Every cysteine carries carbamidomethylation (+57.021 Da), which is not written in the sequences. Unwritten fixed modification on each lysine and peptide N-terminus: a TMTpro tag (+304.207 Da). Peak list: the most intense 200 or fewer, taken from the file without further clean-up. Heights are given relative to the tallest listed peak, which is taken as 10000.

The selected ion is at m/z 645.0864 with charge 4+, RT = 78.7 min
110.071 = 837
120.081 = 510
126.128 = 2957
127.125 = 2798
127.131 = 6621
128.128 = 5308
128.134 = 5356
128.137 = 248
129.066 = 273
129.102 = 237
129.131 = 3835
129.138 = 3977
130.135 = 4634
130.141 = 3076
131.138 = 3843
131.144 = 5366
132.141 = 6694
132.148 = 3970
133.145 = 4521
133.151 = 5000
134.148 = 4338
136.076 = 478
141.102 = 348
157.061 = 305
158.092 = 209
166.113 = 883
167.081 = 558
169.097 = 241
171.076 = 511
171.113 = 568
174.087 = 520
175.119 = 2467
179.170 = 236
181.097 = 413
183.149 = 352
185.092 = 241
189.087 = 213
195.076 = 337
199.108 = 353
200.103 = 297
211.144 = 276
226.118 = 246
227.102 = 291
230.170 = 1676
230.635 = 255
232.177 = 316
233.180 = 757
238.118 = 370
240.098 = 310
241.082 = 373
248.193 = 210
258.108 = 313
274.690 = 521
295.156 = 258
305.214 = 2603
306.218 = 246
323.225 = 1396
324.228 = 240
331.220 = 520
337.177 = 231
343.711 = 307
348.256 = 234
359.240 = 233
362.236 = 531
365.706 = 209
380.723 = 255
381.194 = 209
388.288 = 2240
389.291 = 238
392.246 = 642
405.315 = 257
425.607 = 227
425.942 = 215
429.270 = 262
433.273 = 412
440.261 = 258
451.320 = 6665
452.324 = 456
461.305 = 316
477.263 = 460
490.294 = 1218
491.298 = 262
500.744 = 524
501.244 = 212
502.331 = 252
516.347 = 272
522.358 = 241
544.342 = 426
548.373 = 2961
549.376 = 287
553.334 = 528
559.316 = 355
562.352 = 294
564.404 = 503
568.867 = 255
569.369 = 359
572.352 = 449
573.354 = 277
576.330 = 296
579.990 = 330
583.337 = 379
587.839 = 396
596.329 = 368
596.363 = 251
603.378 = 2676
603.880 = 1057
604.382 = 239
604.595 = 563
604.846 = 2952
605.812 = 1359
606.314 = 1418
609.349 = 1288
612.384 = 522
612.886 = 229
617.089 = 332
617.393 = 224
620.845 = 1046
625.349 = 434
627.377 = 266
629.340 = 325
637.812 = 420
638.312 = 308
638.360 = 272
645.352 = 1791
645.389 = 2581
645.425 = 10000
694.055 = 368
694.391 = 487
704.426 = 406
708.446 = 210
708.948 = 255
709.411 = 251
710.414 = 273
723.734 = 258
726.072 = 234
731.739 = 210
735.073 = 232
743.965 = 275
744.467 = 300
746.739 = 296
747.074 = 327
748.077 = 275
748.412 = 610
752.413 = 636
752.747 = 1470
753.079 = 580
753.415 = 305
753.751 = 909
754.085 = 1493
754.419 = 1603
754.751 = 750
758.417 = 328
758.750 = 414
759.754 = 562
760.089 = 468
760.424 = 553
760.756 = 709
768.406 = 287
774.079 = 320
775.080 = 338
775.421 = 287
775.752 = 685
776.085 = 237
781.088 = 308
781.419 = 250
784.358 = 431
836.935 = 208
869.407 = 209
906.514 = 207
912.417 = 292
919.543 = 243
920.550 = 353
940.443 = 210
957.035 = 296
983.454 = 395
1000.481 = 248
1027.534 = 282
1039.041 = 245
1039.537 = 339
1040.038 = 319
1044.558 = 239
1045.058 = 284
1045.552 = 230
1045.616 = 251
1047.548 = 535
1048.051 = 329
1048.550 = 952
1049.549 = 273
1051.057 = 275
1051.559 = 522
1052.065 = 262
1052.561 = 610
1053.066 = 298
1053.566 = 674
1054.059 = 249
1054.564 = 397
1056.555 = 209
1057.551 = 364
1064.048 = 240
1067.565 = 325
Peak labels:
175.119	y1
331.220	y2
166.113	y2^2
230.635	y3^2
295.156	y4^2
637.812	y10^2
362.236	b1
490.294	b2
603.378	b3
704.426	b4
568.867	b5^2
158.092	y1-NH3
1000.481	y8-CH4SO
605.812	y10-CH4SO^2
708.446	b8-H3PO4^2
743.965	b9-H3PO4^2
305.214	tag ion
126.128	reporter ion
127.125	reporter ion
127.131	reporter ion
128.128	reporter ion
128.134	reporter ion
128.137	reporter ion
129.131	reporter ion
129.138	reporter ion
130.135	reporter ion
130.141	reporter ion
131.138	reporter ion
131.144	reporter ion
132.141	reporter ion
132.148	reporter ion
133.145	reporter ion
133.151	reporter ion
134.148	reporter ion
306.218	tag ion isotope
491.298	b2 isotope
569.369	b5^2 isotope
604.382	b3 isotope
606.314	y10-CH4SO^2 isotope
638.312	y10^2 isotope
708.948	b8-H3PO4^2 isotope
744.467	b9-H3PO4^2 isotope
Assignment: GQLTKS[Phospho]PLAQM[Oxidation]EEERR [good]
Mods: phosphorylation on S6 and oxidation on M11
Chemical formula: C93[13C]14H184N27[15N]4O37PS
Organism: Homo sapiens
Measured neutral mass: 2576.316 Da
Order not fixed by the main ion series: P7-E12

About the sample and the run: Organism of origin: Homo sapiens. Recorded for this sample: material: cortical organoids. The enzyme used for digestion was trypsin. Spectra were recorded on Orbitrap Fusion Lumos using HCD fragmentation.